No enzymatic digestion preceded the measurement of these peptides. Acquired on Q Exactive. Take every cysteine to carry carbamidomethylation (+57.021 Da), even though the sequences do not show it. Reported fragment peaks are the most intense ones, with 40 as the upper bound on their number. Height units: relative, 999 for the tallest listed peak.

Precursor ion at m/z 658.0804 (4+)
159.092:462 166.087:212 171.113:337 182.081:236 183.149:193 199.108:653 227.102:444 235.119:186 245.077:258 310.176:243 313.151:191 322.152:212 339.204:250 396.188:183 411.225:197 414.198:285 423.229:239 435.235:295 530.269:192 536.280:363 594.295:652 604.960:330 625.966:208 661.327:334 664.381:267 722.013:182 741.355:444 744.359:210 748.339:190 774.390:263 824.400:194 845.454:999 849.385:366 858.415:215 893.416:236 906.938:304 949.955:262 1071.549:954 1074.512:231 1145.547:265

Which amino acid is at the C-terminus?
Y (tyrosine).

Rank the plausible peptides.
{"TPSQPNSHPIQWNAPEPSHITKY": 0.90}

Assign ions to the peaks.
159.092,imm(W)
171.113,a2
182.081,y1
199.108,b2
227.102,internal-PE
235.119,internal-HP
310.176,y2
313.151,internal-PSQ
322.152,internal-SHP
339.204,internal-PIQ
396.188,b4-H2O
411.225,y3
414.198,b4
423.229,y7++
435.235,internal-SHPI
530.269,b10++
536.280,y9++
594.295,b11++
661.327,internal-PEPSHI
664.381,internal-PSHITK
744.359,b13++
845.454,y7
849.385,b8
1071.549,y9

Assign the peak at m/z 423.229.
m/z 423.229 is labelled y7++, which refers to the last 7 residues (PSHITKY), charge 2+.

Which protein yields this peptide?
Fibronectin (Fn1, P11276, Mus musculus), residues 619 to 641.